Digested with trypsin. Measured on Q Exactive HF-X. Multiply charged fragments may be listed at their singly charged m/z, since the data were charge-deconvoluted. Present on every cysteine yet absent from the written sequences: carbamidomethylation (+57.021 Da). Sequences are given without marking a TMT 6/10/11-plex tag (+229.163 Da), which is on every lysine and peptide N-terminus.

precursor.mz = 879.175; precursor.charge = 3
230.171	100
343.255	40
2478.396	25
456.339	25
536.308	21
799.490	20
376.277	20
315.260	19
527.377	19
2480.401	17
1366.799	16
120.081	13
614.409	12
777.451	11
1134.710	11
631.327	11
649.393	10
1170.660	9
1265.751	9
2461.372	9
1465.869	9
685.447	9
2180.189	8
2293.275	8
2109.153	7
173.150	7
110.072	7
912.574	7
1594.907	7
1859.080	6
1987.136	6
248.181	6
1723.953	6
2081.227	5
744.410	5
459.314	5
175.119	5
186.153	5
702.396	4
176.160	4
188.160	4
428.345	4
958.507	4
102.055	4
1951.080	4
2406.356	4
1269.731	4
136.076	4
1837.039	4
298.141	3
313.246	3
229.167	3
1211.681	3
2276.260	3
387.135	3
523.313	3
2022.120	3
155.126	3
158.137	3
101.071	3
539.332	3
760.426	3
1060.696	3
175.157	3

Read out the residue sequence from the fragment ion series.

Precursor record: m/z 879.175 | charge 3+ | neutral mass 2634.503 Da.

Reading the y ions from the C-terminus, with water plus a proton (19.018) as the start:
y1 376.277: +357.259 = K(+229.16)
y2 536.308: +160.031 = C(+57.02)
y3 649.393: +113.085 = L/I
y4 777.451: +128.058 = Q
y5 1134.710: +357.259 = K(+229.16)
y6 1265.751: +131.041 = M
y7 1366.799: +101.048 = T
y8 1465.869: +99.070 = V
y9 1594.907: +129.038 = E
y10 1723.953: +129.046 = E
y11 1837.039: +113.086 = L/I
y12 1951.080: +114.041 = N
y13 2022.120: +71.040 = A
y14 2109.153: +87.033 = S
y15 2180.189: +71.036 = A
y16 2293.275: +113.086 = L/I
Gap between the last y ion and the whole peptide (MH+): 342.24 = L/I with the terminal +229.16

b fragments, read from the N-terminus, starting with one proton (1.007):
b1 343.255: +342.248 = L/I with the terminal +229.16
b2 456.339: +113.084 = L/I
b3 527.377: +71.038 = A
b4 614.409: +87.032 = S
b5 685.447: +71.038 = A
b6 799.490: +114.043 = N
b7 912.574: +113.084 = L/I
b9 1170.660: +258.086 = a gap consistent with E + E
b10 1269.731: +99.071 = V
b 1859.080: +589.349 = a gap that this step does not resolve
b 1987.136: +128.056 = Q
What is left from the last b ion to MH+ less water: 630.36 = a gap that this step does not resolve

Peptide: LLASANLEEVTMKQICK | calculated mass: 2634.506 Da. The mass differences alone cannot distinguish L from I.

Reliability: confident, 99%
Annotated peaks: {"immonium Q": 101.071, "immonium E": 102.055, "whole tag": 230.171, "a1": 315.260, "b1": 343.255, "y1": 376.277, "a2": 428.345, "b2": 456.339, "b3": 527.377, "y2": 536.308, "b4": 614.409, "y3": 649.393, "b5": 685.447, "y4-NH3": 760.426, "y4": 777.451, "b6": 799.490, "b7": 912.574, "y5": 1134.710, "b9": 1170.660, "y6": 1265.751, "b10": 1269.731, "y7": 1366.799, "y8": 1465.869, "y9": 1594.907, "y10": 1723.953, "y11": 1837.039, "b13": 1859.080, "y12": 1951.080, "b14": 1987.136, "y13": 2022.120, "y14": 2109.153, "y15": 2180.189, "y16-NH3": 2276.260, "y16": 2293.275}